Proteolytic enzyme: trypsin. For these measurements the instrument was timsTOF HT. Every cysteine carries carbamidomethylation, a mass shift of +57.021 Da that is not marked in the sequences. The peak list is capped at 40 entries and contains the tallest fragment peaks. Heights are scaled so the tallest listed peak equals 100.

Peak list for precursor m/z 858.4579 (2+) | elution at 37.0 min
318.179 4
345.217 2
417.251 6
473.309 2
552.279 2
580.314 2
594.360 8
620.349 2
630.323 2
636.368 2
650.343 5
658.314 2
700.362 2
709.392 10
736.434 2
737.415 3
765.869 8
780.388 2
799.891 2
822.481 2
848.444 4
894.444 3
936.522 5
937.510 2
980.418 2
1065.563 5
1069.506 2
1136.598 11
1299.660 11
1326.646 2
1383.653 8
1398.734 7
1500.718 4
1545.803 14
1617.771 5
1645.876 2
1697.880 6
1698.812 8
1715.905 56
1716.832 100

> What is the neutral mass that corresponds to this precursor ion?
1714.901 Da, which is the difference m/z − 1.00728 multiplied by 2.

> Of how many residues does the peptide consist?
Number of residues: 15.

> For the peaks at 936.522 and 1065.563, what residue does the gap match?
The peaks are 129.041 apart, matching glutamate (E) with residue mass 129.043.

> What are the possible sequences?
AVFVYAENIN(deam)GVYKK (confidence 0.98)

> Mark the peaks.
594.360 y5, 709.392 y6, 822.481 y7, 936.522 y8, 1065.563 y9, 1136.598 y10, 1299.660 y11, 650.343 y11(2+), 1398.734 y12, 1545.803 y13, 318.179 b3, 417.251 b4, 580.314 b5, 780.388 b7, 894.444 b8, 1715.905 precursor